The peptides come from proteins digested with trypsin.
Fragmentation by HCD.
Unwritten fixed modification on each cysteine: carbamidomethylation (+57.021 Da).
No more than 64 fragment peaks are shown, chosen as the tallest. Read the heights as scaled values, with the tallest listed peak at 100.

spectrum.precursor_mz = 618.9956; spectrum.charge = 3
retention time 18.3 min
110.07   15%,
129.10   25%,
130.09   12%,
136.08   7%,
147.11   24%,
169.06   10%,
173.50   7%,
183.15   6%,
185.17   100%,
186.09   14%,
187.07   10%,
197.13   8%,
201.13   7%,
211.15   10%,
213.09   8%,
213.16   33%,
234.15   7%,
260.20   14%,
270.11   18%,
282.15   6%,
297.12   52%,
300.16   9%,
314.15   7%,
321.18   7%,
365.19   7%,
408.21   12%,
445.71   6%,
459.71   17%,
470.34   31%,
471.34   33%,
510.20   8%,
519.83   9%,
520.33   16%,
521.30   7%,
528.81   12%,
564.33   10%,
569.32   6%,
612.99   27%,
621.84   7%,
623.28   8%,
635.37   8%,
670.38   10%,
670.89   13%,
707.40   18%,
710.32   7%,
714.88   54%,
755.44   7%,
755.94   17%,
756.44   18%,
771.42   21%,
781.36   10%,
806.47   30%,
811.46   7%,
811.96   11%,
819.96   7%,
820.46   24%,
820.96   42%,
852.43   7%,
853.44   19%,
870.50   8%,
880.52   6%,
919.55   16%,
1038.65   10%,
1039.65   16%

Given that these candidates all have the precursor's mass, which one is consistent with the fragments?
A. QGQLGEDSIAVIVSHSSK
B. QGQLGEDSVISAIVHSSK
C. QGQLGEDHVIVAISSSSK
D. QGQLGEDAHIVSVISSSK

The answer is D, QGQLGEDAHIVSVISSSK.

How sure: 99%
What each peak is: y1 at 147.11; y2 at 234.15; y3 at 321.18; y4 at 408.21; y5 at 521.30; y7 at 707.40; y8 at 806.47; y9 at 919.55; y10²⁺ at 528.81; y11²⁺ at 564.33; y12²⁺ at 621.84; y14²⁺ at 714.88; y15²⁺ at 771.42; b2 at 186.09; b3 at 314.15; y1-H2O at 129.10; y1-NH3 at 130.09; b2-NH3 at 169.06; b3-NH3 at 297.12; b7-H2O at 710.32; b8-H2O at 781.36; b9-H2O²⁺ at 459.71; precursor-H2O³⁺ at 612.99; LGE-H2O internal at 282.15; LGE internal at 300.16; imm. H at 110.07